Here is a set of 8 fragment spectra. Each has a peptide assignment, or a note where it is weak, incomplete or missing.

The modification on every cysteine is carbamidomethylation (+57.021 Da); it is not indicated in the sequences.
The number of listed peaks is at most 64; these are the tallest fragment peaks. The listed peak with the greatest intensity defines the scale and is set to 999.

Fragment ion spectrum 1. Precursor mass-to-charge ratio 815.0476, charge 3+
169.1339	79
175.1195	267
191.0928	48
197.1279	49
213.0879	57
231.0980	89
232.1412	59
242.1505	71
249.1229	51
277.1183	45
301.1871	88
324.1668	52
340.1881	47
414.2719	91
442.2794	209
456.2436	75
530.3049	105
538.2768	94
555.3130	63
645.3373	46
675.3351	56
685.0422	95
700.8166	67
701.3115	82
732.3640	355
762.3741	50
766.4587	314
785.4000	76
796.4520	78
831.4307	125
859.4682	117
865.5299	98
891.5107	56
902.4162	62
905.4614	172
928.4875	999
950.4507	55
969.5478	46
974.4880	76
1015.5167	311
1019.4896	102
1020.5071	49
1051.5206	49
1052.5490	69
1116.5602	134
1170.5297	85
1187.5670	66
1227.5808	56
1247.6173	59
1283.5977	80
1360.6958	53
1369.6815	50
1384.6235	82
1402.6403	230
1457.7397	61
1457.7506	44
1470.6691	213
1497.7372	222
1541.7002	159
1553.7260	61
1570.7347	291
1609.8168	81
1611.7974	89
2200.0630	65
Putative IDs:
1) KPPYFEGMTM(+15.99)ETSPVSDVQGAR (0.80)
2) KPPYFEGM(+15.99)TMETSPVSDVQGAR (0.10)
Localization is not certain.
Peaks accounted for (top candidate):
169.1339	79	none
175.1195	267	y1
191.0928	48	none
197.1279	49	none
213.0879	57	none
231.0980	89	none
232.1412	59	none
242.1505	71	none
249.1229	51	none
277.1183	45	none
301.1871	88	none
324.1668	52	none
340.1881	47	none
414.2719	91	none
442.2794	209	none
456.2436	75	none
530.3049	105	y5
538.2768	94	none
555.3130	63	none
645.3373	46	y6
675.3351	56	none
685.0422	95	none
700.8166	67	none
701.3115	82	none
732.3640	355	y7
762.3741	50	b6
766.4587	314	none
785.4000	76	none
796.4520	78	none
831.4307	125	y8
859.4682	117	none
865.5299	98	none
891.5107	56	none
902.4162	62	none
905.4614	172	none
928.4875	999	y9
950.4507	55	b8
969.5478	46	none
974.4880	76	none
1015.5167	311	y10
1019.4896	102	none
1020.5071	49	none
1051.5206	49	none
1052.5490	69	none
1116.5602	134	y11
1170.5297	85	none
1187.5670	66	none
1227.5808	56	y12-H2O
1247.6173	59	none
1283.5977	80	none
1360.6958	53	none
1369.6815	50	none
1384.6235	82	none
1402.6403	230	none
1457.7397	61	none
1457.7506	44	none
1470.6691	213	none
1497.7372	222	none
1541.7002	159	none
1553.7260	61	none
1570.7347	291	none
1609.8168	81	none
1611.7974	89	none
2200.0630	65	none

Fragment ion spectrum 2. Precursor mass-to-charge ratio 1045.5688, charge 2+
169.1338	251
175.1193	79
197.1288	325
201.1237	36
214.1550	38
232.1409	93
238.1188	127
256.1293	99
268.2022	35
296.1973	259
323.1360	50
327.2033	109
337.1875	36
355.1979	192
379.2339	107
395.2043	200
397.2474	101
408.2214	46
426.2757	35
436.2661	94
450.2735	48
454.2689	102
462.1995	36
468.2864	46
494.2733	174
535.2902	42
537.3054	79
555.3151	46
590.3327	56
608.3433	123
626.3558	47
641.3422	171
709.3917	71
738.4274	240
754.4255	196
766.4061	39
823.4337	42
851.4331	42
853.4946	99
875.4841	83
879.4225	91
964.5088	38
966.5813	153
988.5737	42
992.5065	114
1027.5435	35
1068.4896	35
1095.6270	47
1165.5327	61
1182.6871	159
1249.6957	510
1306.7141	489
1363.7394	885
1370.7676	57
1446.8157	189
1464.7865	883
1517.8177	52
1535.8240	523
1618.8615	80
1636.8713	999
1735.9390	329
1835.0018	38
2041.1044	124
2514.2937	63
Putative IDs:
1) GTPVVTATGGPGELVLFVYGR (0.99)
Peaks accounted for:
169.1338	251	int PV-CO
175.1193	79	y1
197.1288	325	int PV
201.1237	36	int VT
214.1550	38	none
232.1409	93	y2
238.1188	127	b3-H2O
256.1293	99	b3
268.2022	35	none
296.1973	259	int PVV
323.1360	50	none
327.2033	109	a4
337.1875	36	b4-H2O
355.1979	192	b4
379.2339	107	none
395.2043	200	y3
397.2474	101	int TPVV
408.2214	46	none
426.2757	35	none
436.2661	94	none
450.2735	48	none
454.2689	102	b5
462.1995	36	none
468.2864	46	none
494.2733	174	y4
535.2902	42	none
537.3054	79	b6-H2O
555.3151	46	b6
590.3327	56	none
608.3433	123	b7-H2O
626.3558	47	b7
641.3422	171	y5
709.3917	71	b8-H2O
738.4274	240	none
754.4255	196	y6
766.4061	39	b9-H2O
823.4337	42	b10-H2O
851.4331	42	none
853.4946	99	y7
875.4841	83	none
879.4225	91	none
964.5088	38	none
966.5813	153	y8
988.5737	42	none
992.5065	114	none
1027.5435	35	none
1068.4896	35	none
1095.6270	47	y9
1165.5327	61	none
1182.6871	159	none
1249.6957	510	y11
1306.7141	489	y12
1363.7394	885	y13
1370.7676	57	none
1446.8157	189	none
1464.7865	883	y14
1517.8177	52	y15-H2O
1535.8240	523	y15
1618.8615	80	y16-H2O
1636.8713	999	y16
1735.9390	329	y17
1835.0018	38	y18
2041.1044	124	none
2514.2937	63	none

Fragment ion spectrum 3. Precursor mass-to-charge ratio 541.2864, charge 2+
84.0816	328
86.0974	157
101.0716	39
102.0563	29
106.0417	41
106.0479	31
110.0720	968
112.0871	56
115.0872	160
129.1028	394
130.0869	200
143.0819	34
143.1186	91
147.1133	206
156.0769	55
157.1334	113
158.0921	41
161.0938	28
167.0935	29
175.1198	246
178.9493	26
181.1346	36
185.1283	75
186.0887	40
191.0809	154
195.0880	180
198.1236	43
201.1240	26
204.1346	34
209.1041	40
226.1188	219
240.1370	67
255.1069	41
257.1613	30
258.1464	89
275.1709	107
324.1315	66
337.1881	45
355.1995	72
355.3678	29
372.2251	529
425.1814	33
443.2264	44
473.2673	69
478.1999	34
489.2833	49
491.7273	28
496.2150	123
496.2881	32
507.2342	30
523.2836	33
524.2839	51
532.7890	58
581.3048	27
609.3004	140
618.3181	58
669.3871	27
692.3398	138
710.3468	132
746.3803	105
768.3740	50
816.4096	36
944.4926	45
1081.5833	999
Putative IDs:
1) HGETALTPQK (0.99)
Peaks accounted for:
84.0816	328	immonium K-NH3
86.0974	157	immonium L/I
101.0716	39	immonium Q
102.0563	29	immonium E
106.0417	41	none
106.0479	31	none
110.0720	968	immonium H
112.0871	56	none
115.0872	160	none
129.1028	394	y1-H2O
130.0869	200	y1-NH3
143.0819	34	none
143.1186	91	none
147.1133	206	y1
156.0769	55	none
157.1334	113	int AL-CO
158.0921	41	none
161.0938	28	none
167.0935	29	a2
175.1198	246	none
178.9493	26	none
181.1346	36	none
185.1283	75	int AL
186.0887	40	none
191.0809	154	none
195.0880	180	b2
198.1236	43	int PQ-CO
201.1240	26	none
204.1346	34	none
209.1041	40	none
226.1188	219	int PQ
240.1370	67	none
255.1069	41	none
257.1613	30	y2-H2O
258.1464	89	y2-NH3
275.1709	107	y2
324.1315	66	b3
337.1881	45	none
355.1995	72	y3-NH3
355.3678	29	none
372.2251	529	y3
425.1814	33	b4
443.2264	44	none
473.2673	69	y4
478.1999	34	b5-H2O
489.2833	49	none
491.7273	28	none
496.2150	123	b5
496.2881	32	none
507.2342	30	none
523.2836	33	none
524.2839	51	none
532.7890	58	none
581.3048	27	a6
609.3004	140	b6
618.3181	58	none
669.3871	27	none
692.3398	138	b7-H2O
710.3468	132	b7
746.3803	105	none
768.3740	50	none
816.4096	36	none
944.4926	45	none
1081.5833	999	none

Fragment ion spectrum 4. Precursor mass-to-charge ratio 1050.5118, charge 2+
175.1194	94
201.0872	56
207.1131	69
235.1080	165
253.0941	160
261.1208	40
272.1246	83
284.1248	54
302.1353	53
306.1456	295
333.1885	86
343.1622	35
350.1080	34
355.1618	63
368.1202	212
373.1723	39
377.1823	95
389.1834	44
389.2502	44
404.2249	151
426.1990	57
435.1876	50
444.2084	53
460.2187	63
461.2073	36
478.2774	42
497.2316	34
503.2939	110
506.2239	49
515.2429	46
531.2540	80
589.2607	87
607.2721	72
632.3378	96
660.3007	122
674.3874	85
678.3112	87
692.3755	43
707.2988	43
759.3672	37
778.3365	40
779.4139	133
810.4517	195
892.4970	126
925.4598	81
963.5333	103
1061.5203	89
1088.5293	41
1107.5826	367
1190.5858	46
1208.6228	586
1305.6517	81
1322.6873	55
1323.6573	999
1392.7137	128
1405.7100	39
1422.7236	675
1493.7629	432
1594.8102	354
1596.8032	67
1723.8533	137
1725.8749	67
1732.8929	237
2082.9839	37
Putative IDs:
1) AYAAETAVDTGSALFEVAGTR (0.99)
Peaks accounted for:
175.1194	94	y1
201.0872	56	int AE
207.1131	69	a2
235.1080	165	b2
253.0941	160	none
261.1208	40	none
272.1246	83	int AAE
284.1248	54	int AET-H2O
302.1353	53	int AET
306.1456	295	b3
333.1885	86	y3
343.1622	35	none
350.1080	34	none
355.1618	63	none
368.1202	212	none
373.1723	39	int AAET
377.1823	95	b4
389.1834	44	none
389.2502	44	none
404.2249	151	y4
426.1990	57	none
435.1876	50	int YAAE
444.2084	53	none
460.2187	63	none
461.2073	36	none
478.2774	42	none
497.2316	34	none
503.2939	110	y5
506.2239	49	b5
515.2429	46	none
531.2540	80	none
589.2607	87	b6-H2O
607.2721	72	b6
632.3378	96	y6
660.3007	122	b7-H2O
674.3874	85	none
678.3112	87	b7
692.3755	43	none
707.2988	43	none
759.3672	37	b8-H2O
778.3365	40	none
779.4139	133	y7
810.4517	195	none
892.4970	126	y8
925.4598	81	none
963.5333	103	y9
1061.5203	89	none
1088.5293	41	none
1107.5826	367	y11
1190.5858	46	none
1208.6228	586	y12
1305.6517	81	y13-H2O
1322.6873	55	none
1323.6573	999	y13
1392.7137	128	none
1405.7100	39	y14-NH3
1422.7236	675	y14
1493.7629	432	y15
1594.8102	354	y16
1596.8032	67	none
1723.8533	137	y17
1725.8749	67	none
1732.8929	237	none
2082.9839	37	none

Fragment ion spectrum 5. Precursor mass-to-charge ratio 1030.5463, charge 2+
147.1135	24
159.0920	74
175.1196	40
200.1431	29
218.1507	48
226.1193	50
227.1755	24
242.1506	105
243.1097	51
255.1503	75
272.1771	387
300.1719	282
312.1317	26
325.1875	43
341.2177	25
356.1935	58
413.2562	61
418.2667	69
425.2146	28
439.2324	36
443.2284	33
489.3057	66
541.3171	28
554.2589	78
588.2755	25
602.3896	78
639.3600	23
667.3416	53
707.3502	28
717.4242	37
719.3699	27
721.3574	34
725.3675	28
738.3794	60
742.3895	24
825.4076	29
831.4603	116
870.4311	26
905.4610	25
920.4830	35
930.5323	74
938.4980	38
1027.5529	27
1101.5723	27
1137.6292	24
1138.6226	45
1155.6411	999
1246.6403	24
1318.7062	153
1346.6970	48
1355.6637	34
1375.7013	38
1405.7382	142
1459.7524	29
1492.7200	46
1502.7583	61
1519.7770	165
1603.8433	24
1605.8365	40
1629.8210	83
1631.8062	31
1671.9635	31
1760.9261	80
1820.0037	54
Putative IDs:
1) WILQNSYPQVNDLASLAK (0.99)
Peaks accounted for:
147.1135	24	y1
159.0920	74	immonium W
175.1196	40	none
200.1431	29	none
218.1507	48	y2
226.1193	50	int PQ
227.1755	24	int IL
242.1506	105	int LQ
243.1097	51	int QN
255.1503	75	none
272.1771	387	a2
300.1719	282	b2
312.1317	26	none
325.1875	43	int PQV
341.2177	25	none
356.1935	58	int LQN
413.2562	61	b3
418.2667	69	y4
425.2146	28	none
439.2324	36	int PQVN
443.2284	33	int LQNS
489.3057	66	y5
541.3171	28	b4
554.2589	78	int PQVND
588.2755	25	none
602.3896	78	y6
639.3600	23	none
667.3416	53	int PQVNDL
707.3502	28	none
717.4242	37	y7
719.3699	27	none
721.3574	34	none
725.3675	28	b6-NH3
738.3794	60	none
742.3895	24	b6
825.4076	29	none
831.4603	116	y8
870.4311	26	none
905.4610	25	b7
920.4830	35	none
930.5323	74	y9
938.4980	38	none
1027.5529	27	none
1101.5723	27	none
1137.6292	24	y11-H2O
1138.6226	45	y11-NH3
1155.6411	999	y11
1246.6403	24	none
1318.7062	153	y12
1346.6970	48	none
1355.6637	34	none
1375.7013	38	none
1405.7382	142	y13
1459.7524	29	none
1492.7200	46	none
1502.7583	61	y14-NH3
1519.7770	165	y14
1603.8433	24	none
1605.8365	40	none
1629.8210	83	y15-H2O
1631.8062	31	none
1671.9635	31	none
1760.9261	80	y16
1820.0037	54	none

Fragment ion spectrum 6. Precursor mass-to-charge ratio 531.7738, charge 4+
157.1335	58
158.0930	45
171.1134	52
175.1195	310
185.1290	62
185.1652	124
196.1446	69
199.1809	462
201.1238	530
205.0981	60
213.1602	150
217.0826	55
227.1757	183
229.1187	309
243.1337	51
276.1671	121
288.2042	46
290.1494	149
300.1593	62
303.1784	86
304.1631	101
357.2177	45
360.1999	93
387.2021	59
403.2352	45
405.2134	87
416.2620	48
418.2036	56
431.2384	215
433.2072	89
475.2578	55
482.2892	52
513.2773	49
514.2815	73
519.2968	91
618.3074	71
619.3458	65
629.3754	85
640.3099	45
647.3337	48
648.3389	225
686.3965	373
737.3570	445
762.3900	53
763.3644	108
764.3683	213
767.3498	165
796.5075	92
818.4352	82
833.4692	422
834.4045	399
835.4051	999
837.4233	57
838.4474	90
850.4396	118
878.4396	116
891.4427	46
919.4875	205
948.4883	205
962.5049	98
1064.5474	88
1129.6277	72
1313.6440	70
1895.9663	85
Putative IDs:
1) DLPGFHAEQPLTGAAHHAVR (0.90)
Peaks accounted for:
157.1335	58	none
158.0930	45	y1-NH3
171.1134	52	none
175.1195	310	y1
185.1290	62	none
185.1652	124	none
196.1446	69	none
199.1809	462	none
201.1238	530	a2
205.0981	60	none
213.1602	150	none
217.0826	55	none
227.1757	183	none
229.1187	309	b2
243.1337	51	none
276.1671	121	none
288.2042	46	none
290.1494	149	none
300.1593	62	none
303.1784	86	none
304.1631	101	none
357.2177	45	none
360.1999	93	none
387.2021	59	none
403.2352	45	none
405.2134	87	none
416.2620	48	none
418.2036	56	none
431.2384	215	none
433.2072	89	none
475.2578	55	none
482.2892	52	y4
513.2773	49	none
514.2815	73	none
519.2968	91	none
618.3074	71	none
619.3458	65	y5
629.3754	85	none
640.3099	45	none
647.3337	48	none
648.3389	225	none
686.3965	373	none
737.3570	445	none
762.3900	53	none
763.3644	108	none
764.3683	213	none
767.3498	165	none
796.5075	92	none
818.4352	82	y8
833.4692	422	none
834.4045	399	none
835.4051	999	none
837.4233	57	none
838.4474	90	none
850.4396	118	none
878.4396	116	none
891.4427	46	y17-NH3++
919.4875	205	y9
948.4883	205	y18++
962.5049	98	none
1064.5474	88	none
1129.6277	72	y11
1313.6440	70	none
1895.9663	85	y18

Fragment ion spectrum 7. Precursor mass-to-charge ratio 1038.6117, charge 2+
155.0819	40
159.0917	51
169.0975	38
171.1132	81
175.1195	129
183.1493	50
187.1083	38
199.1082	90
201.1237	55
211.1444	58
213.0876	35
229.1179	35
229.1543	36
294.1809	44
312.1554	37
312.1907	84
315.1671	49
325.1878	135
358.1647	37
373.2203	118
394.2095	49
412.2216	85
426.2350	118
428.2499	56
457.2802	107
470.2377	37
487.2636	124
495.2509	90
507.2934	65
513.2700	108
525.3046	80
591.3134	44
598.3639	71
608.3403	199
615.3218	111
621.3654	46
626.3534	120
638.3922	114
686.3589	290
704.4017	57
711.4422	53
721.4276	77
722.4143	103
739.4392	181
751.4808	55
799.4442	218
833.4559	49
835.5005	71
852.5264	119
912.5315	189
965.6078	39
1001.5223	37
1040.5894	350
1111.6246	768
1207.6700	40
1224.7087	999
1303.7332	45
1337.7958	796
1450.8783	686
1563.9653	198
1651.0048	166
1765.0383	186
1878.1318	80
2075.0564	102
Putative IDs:
1) TPLNSLLILAQLLAQNPTR (0.99)
Peaks accounted for:
155.0819	40	none
159.0917	51	none
169.0975	38	none
171.1132	81	a2
175.1195	129	y1
183.1493	50	int PL-CO
187.1083	38	none
199.1082	90	b2
201.1237	55	int SL
211.1444	58	int PL
213.0876	35	none
229.1179	35	none
229.1543	36	none
294.1809	44	b3-H2O
312.1554	37	none
312.1907	84	b3
315.1671	49	int LNS
325.1878	135	int PLN
358.1647	37	none
373.2203	118	y3
394.2095	49	none
412.2216	85	int PLNS
426.2350	118	b4
428.2499	56	int LNSL
457.2802	107	none
470.2377	37	y4-NH3
487.2636	124	y4
495.2509	90	none
507.2934	65	none
513.2700	108	b5
525.3046	80	int PLNSL
591.3134	44	none
598.3639	71	none
608.3403	199	b6-H2O
615.3218	111	y5
621.3654	46	none
626.3534	120	b6
638.3922	114	int PLNSLL
686.3589	290	y6
704.4017	57	none
711.4422	53	a7
721.4276	77	b7-H2O
722.4143	103	b7-NH3
739.4392	181	b7
751.4808	55	none
799.4442	218	y7
833.4559	49	none
835.5005	71	b8-NH3
852.5264	119	b8
912.5315	189	y8
965.6078	39	b9
1001.5223	37	none
1040.5894	350	y9
1111.6246	768	y10
1207.6700	40	none
1224.7087	999	y11
1303.7332	45	none
1337.7958	796	y12
1450.8783	686	y13
1563.9653	198	y14
1651.0048	166	y15
1765.0383	186	y16
1878.1318	80	y17
2075.0564	102	none

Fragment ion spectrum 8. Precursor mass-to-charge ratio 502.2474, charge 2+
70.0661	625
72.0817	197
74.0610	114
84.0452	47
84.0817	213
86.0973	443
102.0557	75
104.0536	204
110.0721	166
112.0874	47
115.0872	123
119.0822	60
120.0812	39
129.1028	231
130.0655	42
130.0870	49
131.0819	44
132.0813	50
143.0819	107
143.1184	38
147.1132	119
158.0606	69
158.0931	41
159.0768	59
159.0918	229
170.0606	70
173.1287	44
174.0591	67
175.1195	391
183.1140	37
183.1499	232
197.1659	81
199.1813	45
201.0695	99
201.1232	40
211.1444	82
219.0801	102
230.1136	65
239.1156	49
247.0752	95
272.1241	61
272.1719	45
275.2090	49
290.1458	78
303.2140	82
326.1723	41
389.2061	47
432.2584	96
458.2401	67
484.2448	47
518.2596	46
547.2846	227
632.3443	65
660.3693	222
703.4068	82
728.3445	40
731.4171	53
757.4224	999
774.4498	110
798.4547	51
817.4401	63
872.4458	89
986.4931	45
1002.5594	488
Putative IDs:
1) MDPLDEKR (0.99)
Peaks accounted for:
70.0661	625	immonium P
72.0817	197	none
74.0610	114	none
84.0452	47	immonium E-H2O
84.0817	213	immonium K-NH3
86.0973	443	immonium L/I
102.0557	75	immonium E
104.0536	204	immonium M
110.0721	166	none
112.0874	47	immonium R-NH3
115.0872	123	none
119.0822	60	none
120.0812	39	none
129.1028	231	none
130.0655	42	none
130.0870	49	none
131.0819	44	none
132.0813	50	none
143.0819	107	none
143.1184	38	none
147.1132	119	none
158.0606	69	none
158.0931	41	y1-NH3
159.0768	59	none
159.0918	229	none
170.0606	70	none
173.1287	44	none
174.0591	67	none
175.1195	391	y1
183.1140	37	none
183.1499	232	int PL-CO
197.1659	81	none
199.1813	45	none
201.0695	99	none
201.1232	40	none
211.1444	82	int PL
219.0801	102	a2
230.1136	65	none
239.1156	49	none
247.0752	95	b2
272.1241	61	none
272.1719	45	none
275.2090	49	none
290.1458	78	none
303.2140	82	y2
326.1723	41	int DPL
389.2061	47	none
432.2584	96	y3
458.2401	67	none
484.2448	47	none
518.2596	46	none
547.2846	227	y4
632.3443	65	none
660.3693	222	y5
703.4068	82	none
728.3445	40	none
731.4171	53	none
757.4224	999	y6
774.4498	110	none
798.4547	51	none
817.4401	63	none
872.4458	89	y7
986.4931	45	none
1002.5594	488	none

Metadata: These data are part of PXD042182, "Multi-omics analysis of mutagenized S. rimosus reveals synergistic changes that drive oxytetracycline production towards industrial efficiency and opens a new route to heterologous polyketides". Sample species: Streptomyces rimosus subsp. rimosus. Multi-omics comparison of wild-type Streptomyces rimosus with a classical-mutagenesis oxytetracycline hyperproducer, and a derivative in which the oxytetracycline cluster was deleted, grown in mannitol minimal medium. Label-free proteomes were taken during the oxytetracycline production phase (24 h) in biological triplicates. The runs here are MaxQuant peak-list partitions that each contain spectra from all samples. The digesting enzyme was trypsin. Note that the instrument was Q Exactive HF. Peaks come from MaxQuant's processed lists, in which most multiply charged fragments are given as 1+.